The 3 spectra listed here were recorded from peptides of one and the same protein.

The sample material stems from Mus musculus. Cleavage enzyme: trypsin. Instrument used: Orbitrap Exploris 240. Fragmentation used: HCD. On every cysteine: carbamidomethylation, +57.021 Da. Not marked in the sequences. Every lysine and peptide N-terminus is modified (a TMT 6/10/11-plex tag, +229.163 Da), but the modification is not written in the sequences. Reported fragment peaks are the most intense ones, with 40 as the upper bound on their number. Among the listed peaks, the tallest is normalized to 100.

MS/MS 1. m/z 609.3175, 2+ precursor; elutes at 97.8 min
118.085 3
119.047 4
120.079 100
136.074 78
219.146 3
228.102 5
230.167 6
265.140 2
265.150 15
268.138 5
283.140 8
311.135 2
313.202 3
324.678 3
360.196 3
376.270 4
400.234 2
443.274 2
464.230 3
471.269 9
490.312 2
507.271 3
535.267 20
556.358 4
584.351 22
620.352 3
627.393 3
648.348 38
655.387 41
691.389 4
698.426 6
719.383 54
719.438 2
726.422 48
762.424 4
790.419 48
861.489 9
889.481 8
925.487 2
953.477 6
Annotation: y1 = 118.09, y2 = 265.15, b2 = 464.23, b3 = 535.27, b4 = 648.35, b5 = 719.38, b6 = 790.42, b7 = 953.48, b2-CH4SO = 400.23, b3-CH4SO = 471.27, b4-CH4SO = 584.35, b5-CH4SO = 655.39, b6-CH4SO = 726.42, b7-CH4SO = 889.48, a3 = 507.27, a4 = 620.35, a5 = 691.39, a6 = 762.42, a7 = 925.49, int YF-CO = 283.14, int YF = 311.14, F immonium = 120.08, Y immonium = 136.07, cleaved tag = 230.17
Assignment: M(+15.99)SALAAYFV (prob. 99%)

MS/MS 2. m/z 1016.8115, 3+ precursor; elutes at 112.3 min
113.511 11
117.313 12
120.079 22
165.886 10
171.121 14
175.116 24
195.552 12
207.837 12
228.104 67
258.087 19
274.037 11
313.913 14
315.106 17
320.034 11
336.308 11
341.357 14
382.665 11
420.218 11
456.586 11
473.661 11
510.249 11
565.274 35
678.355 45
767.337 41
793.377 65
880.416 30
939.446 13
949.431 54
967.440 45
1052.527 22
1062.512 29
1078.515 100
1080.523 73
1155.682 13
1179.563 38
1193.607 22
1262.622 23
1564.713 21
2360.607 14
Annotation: y1 = 175.12, y6 = 767.34, y9 = 1078.52, y10 = 1179.56, y13 = 1564.71, b3 = 565.27, b4 = 678.36, b5 = 793.38, b6 = 880.42, b7 = 967.44, b8 = 1080.52, b9 = 1193.61, b7-H2O = 949.43, b8-H2O = 1062.51, b10-H2O = 1262.62, a7 = 939.45, a8 = 1052.53, int PC = 258.09, int GPC = 315.11, F immonium = 120.08
Assignment: YGDLDSSLISFGPCQTPTLGFCVER (prob. 99%)

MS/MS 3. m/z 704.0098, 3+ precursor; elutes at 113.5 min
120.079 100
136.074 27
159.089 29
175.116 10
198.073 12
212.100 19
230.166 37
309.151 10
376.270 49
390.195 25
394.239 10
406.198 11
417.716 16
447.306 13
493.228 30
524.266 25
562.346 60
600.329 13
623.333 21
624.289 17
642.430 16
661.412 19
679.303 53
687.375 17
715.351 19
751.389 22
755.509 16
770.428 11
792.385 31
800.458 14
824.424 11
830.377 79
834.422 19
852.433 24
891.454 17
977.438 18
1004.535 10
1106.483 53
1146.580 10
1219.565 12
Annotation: y1 = 175.12, y4 = 406.20, y5 = 493.23, y6 = 679.30, y7 = 792.39, y8 = 891.45, y9 = 1004.54, b1 = 390.20, b3 = 600.33, b4 = 715.35, b5 = 830.38, b6 = 977.44, b7 = 1106.48, b8 = 1219.57, F immonium = 120.08, W immonium = 159.09, cleaved tag = 230.17
Assignment: CPLDDFELVLWSSGSR (prob. 99%)

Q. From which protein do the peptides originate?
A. DNA topoisomerase 3-beta-1 (Top3b, Q9Z321).

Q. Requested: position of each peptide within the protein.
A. YGDLDSSLISFGPCQTPTLGFCVER (204-228), CPLDDFELVLWSSGSR (666-681), MSALAAYFV (854-862).

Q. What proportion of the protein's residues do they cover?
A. The protein has 862 residues and they cover 50 of them (6%).